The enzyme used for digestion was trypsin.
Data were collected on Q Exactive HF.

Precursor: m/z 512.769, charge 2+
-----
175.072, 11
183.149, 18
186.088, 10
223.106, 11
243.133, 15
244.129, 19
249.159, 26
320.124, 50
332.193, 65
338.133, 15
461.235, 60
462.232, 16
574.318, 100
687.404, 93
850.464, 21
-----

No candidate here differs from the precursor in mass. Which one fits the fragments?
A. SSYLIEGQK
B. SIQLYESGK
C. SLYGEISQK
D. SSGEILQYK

Pick A, SSYLIEGQK.

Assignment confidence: 0.99
Explained peaks: 332.193 (y3) | 461.235 (y4) | 574.318 (y5) | 687.404 (y6) | 850.464 (y7) | 175.072 (b2) | 338.133 (b3) | 320.124 (b3-H2O) | 186.088 (int(GQ)) | 243.133 (int(IE))